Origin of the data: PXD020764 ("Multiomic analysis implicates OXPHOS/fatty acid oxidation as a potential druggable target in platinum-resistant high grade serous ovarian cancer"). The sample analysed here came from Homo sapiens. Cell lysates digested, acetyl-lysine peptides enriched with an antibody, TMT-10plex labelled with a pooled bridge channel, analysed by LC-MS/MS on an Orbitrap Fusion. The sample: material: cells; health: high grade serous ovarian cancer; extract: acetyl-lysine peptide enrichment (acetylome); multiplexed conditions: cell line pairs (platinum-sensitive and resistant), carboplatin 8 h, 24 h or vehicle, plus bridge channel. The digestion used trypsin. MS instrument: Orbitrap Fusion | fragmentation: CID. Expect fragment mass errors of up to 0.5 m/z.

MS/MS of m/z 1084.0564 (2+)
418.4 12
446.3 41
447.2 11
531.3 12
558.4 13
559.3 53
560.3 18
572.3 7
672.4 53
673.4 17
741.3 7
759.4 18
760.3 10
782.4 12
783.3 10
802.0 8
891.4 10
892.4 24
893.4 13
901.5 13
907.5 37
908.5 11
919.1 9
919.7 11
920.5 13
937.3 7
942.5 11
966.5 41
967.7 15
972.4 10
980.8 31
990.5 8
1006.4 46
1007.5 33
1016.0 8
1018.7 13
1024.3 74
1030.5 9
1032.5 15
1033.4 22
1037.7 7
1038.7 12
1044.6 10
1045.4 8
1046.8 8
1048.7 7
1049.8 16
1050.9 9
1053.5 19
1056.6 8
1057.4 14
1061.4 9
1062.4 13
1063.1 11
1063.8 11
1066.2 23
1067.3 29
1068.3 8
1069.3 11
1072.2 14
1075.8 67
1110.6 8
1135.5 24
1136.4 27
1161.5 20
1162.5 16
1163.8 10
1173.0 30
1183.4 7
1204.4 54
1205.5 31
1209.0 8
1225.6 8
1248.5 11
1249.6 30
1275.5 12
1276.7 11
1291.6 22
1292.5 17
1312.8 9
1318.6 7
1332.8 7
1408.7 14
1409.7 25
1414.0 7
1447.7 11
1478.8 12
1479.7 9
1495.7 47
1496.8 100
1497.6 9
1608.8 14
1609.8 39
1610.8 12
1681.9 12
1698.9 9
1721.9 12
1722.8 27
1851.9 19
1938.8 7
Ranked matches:
* (+229.16)-SELISC(+57.02)IENGNYAK(+42.01)AAR	very strong, 99%
Mods: a TMT 6/10/11-plex tag on the N-terminus, carbamidomethylation on C6 and acetylation on K14
Theoretical neutral mass: 2166.0942 Da
Precursor error: +1.9 ppm
Share of listed intensity explained: 35%
Backbone bonds with an ion: 10 of 16
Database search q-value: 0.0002
From protein: Bromodomain-containing protein 1 (BRD1, O95696)
Position in protein: 890-906
Species: Homo sapiens
Observed mass: 2166.098 Da
Stretches of unproven order: S1-E2, N11-Y12, A13-R17
Explained peaks:
  446.3 b2
  447.2 b2 M+1
  531.3 a3
  558.4 y5
  559.3 b3
  560.3 b3 M+1
  672.4 b4
  673.4 b4 M+1
  741.3 b5-H2O
  759.4 b5
  760.3 b5 M+1
  891.4 a6
  892.4 y8
  893.4 y8 M+1
  901.5 b6-H2O
  1006.4 y9
  1007.5 y9 M+1
  1032.5 b7
  1135.5 y10
  1161.5 b8
  1162.5 b8 M+1
  1248.5 y11
  1275.5 b9
  1276.7 b9 M+1
  1332.8 b10
  1408.7 y12
  1495.7 y13
  1608.8 y14
  1609.8 b12
  1610.8 b12 M+1
  1721.9 y15